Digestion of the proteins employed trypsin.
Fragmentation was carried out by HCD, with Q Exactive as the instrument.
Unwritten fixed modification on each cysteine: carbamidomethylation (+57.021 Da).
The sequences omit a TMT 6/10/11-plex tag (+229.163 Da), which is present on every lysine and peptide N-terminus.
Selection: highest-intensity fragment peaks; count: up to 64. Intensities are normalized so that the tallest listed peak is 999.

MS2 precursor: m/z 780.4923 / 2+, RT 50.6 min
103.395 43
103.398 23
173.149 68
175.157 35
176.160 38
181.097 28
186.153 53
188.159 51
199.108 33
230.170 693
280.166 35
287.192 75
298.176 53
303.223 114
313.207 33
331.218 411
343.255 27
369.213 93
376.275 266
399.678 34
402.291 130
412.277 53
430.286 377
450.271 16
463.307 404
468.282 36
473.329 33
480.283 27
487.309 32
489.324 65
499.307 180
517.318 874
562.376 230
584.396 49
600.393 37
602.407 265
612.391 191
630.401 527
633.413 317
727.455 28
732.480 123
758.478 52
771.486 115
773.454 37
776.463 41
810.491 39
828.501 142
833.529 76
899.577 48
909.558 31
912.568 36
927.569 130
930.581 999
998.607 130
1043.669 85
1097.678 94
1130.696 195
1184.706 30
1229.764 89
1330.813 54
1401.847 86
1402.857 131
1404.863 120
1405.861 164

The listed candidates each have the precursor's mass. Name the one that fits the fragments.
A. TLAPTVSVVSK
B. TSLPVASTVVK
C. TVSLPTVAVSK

C
Matched fragment ions of the b and y series: 9 for A, 6 for B and 20 for C.

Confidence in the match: 99%
Ion assignments:
int. PT-H2O 181.097
int. PT 199.108
intact tag 230.170
int. SLP-H2O 280.166
int. SLP 298.176
a1 303.223
b1 331.218
int. PTVA 369.213
y1 376.275
a2 402.291
b2-H2O 412.277
b2 430.286
y2 463.307
int. PTVAV 468.282
a3 489.324
b3-H2O 499.307
b3 517.318
y3 562.376
a4 602.407
b4-H2O 612.391
b4 630.401
y4 633.413
b5 727.455
y5 732.480
precursor-H2O++ 771.486
b6-H2O 810.491
b6 828.501
y6 833.529
a7 899.577
b7-H2O 909.558
y7-H2O 912.568
b7 927.569
y7 930.581
b8 998.607
y8 1043.669
b9 1097.678
y9 1130.696
b10 1184.706
y10 1229.764